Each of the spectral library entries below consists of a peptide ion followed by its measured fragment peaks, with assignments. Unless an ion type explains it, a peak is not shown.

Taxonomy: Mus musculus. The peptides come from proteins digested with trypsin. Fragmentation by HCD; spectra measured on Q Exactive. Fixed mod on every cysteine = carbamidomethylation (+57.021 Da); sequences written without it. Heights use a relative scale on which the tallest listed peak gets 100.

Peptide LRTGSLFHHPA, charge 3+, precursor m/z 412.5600
86.097   74 [Imm-L/I] | 110.072   100 [Imm-H] | 120.081   78 [Imm-F] | 187.108   68 [y2] | 231.117   8 [y4^2] | 235.120   5 [int HP] | 247.130   6 [int HH-CO] | 253.167   7 [b2-NH3] | 258.149   3 [b5^2] | 275.126   47 [int HH] |
285.136   9 [int FH] | 304.651   14 [y5^2] | 306.155   6 [y3-H2O] | 324.167   13 [y3] | 422.195   28 [int FHH] | 428.263   5 [b4] | 456.754   6 [b8^2] | 461.227   15 [y4] | 487.301   10 [a5] | 497.284   13 [b5-H2O] |
515.295   46 [b5] | 525.287   12 [b9^2] | 600.383   22 [a6] | 608.294   7 [y5] | 628.379   36 [b6] | 747.453   6 [a7] | 775.448   17 [b7] | 884.510   9 [a8] | 912.507   32 [b8]
Match probability: 0.99

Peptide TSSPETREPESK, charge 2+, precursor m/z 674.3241
129.103   31 [y1-H2O] | 147.113   28 [y1] | 161.092   9 [a2] | 171.077   36 [b2-H2O] | 189.088   24 [b2] | 216.136   8 [y2-H2O] | 227.103   11 [int PE] | 234.146   92 [y2] | 258.109   10 [b3-H2O] | 460.240   39 [y4] |
527.763   23 [y9-H2O^2] | 536.770   100 [y9^2] | 571.280   26 [y5-H2O] | 571.780   26 [y10-NH3^2] | 580.284   79 [y10^2] | 623.802   34 [y11^2] | 665.322   46 [prec-H2O^2] | 745.381   7 [y6] | 846.430   20 [y7] | 888.409   31 [b8] |
1072.528   63 [y9] | 1086.513   8 [a10] | 1114.512   61 [b10] | 1159.569   12 [y10] | 1201.540   11 [b11]
Match probability: 0.99

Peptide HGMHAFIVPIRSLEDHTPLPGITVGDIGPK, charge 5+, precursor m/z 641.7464
232.097   15 [b4^2] | 244.167   12 [y2] | 267.616   17 [b5^2] | 268.166   19 [int LPG] | 301.188   15 [y3] | 341.149   18 [b6^2] | 397.693   22 [b7^2] | 414.271   46 [y4] | 447.227   13 [b8^2] | 463.189   13 [b4] |
469.259   35 [int HAFI] | 527.301   64 [y11^2] | 534.224   14 [b5] | 586.321   71 [y6] | 614.317   32 [b16^3] | 647.999   42 [b17^3] | 685.395   39 [y7] | 718.042   31 [b19^3] | 769.408   34 [b21^3] | 786.437   81 [y8] |
794.381   12 [b7] | 807.106   12 [b22^3] | 852.443   40 [b15^2] | 956.548   28 [y10] | 1053.596   100 [y11] | 1263.733   11 [y13]
Match probability: 0.99

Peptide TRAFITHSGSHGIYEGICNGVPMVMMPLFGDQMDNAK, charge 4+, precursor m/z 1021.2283
328.169   27 [int VPM] | 332.103   4 [int CNG] | 332.194   3 [y3] | 447.219   3 [y4] | 459.210   15 [int PMVM] | 578.262   2 [y5] | 590.252   7 [int PMVMM] | 618.291   20 [y11^2] | 683.354   5 [b13^2] | 683.807   5 [y12^2] |
689.297   2 [y6-NH3] | 701.336   3 [b19^3] | 706.319   6 [y6] | 720.343   45 [b20^3] | 753.366   11 [b21^3] | 764.890   3 [b14^2] | 785.717   3 [b22^3] | 821.344   4 [y7] | 827.453   3 [b7] | 829.402   9 [b15^2] |
857.921   10 [b16^2] | 862.426   4 [b24^3] | 878.368   23 [y8] | 912.912   14 [y16^2] | 914.462   21 [b17^2] | 994.482   4 [b18^2] | 1025.437   18 [y9] | 1051.500   7 [b19^2] | 1071.493   2 [b20-NH3^2] | 1080.011   35 [b20^2] |
1120.536   3 [b21-H2O^2] | 1121.038   7 [b21-NH3^2] | 1129.544   100 [b21^2] | 1138.522   4 [y10] | 1195.604   3 [b11] | 1218.551   4 [y11-NH3] | 1235.576   90 [y11] | 1243.599   8 [b23^2] | 1293.137   11 [b24^2] | 1358.653   16 [b25^2] |
1365.711   3 [b13] | 1366.620   16 [y12] | 1424.167   15 [b26^2] | 1497.657   14 [y13] | 1596.712   4 [y14] | 1657.809   2 [b15] | 1824.818   26 [y16]
Match probability: 0.99

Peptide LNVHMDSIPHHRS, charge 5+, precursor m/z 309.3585
110.072   71 [Imm-H] | 207.124   11 [int PH-CO] | 211.109   5 [b2-NH3] | 211.779   5 [y5^3] | 228.135   10 [b2] | 235.119   43 [int PH] | 237.136   7 [int VH] | 260.127   5 [y4-NH3^2] | 262.153   7 [y2] | 268.639   78 [y4^2] |
275.126   5 [int HH] | 294.167   9 [int HR] | 317.165   100 [y5^2] | 351.177   7 [int NVH] | 355.669   4 [b6^2] | 384.135   10 [int HMD] | 399.212   80 [y3] | 471.168   5 [int HMDS] | 483.203   7 [int VHMD] | 536.270   38 [y4] |
633.326   6 [y5] | 710.331   7 [b6]
Match probability: 0.99